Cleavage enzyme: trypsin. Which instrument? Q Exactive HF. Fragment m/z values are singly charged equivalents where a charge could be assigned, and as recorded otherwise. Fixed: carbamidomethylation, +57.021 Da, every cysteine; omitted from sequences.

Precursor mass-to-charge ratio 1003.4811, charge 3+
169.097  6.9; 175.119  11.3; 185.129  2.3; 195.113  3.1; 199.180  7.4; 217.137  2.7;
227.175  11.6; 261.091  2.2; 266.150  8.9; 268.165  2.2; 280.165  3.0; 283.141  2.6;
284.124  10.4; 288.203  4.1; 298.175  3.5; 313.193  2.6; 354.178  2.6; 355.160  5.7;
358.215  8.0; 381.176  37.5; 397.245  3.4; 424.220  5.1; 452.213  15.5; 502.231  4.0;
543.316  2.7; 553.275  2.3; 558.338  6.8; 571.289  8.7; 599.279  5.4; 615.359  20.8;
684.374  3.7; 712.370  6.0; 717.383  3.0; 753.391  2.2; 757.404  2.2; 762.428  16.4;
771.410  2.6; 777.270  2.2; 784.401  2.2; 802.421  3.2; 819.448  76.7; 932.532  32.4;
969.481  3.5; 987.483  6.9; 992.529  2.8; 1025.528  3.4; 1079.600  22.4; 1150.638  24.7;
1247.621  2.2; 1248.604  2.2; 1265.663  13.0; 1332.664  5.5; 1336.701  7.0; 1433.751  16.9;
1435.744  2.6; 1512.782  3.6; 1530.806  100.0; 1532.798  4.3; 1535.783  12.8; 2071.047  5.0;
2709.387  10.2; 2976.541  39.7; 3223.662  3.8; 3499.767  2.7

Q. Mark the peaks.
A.
ion	m/z
y1 +R	175.12
y2 +I	288.20
y5 +GNV	558.34
y6 +G	615.36
y7 +F	762.43
y8 +G	819.45
y9 +I	932.53
y10 +F	1079.60
y11 +A	1150.64
y12 +D	1265.66
y13 +A	1336.70
y14 +P	1433.75
y14++	717.38
y15 +P	1530.81
b2 +II	227.18
b3 +M	358.22
b8	771.41
b10 +TD	987.48
y8-NH3	802.42
b8-H2O	753.39
a2	199.18
int. PA	169.10
int. PP	195.11
int. ME	261.09
int. PPA	266.15
int. PAD	284.12
int. PADA	355.16
int. PPAD	381.18
int. PPADA	452.21
int. PADAF	502.23
int. PPADAF	599.28

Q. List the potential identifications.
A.
#1 IIMIGDGATDMEACPPADAFIGFGGNVIR	99%

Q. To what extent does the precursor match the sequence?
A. The deviation from the calculated m/z of 1003.4820 is -0.9 ppm.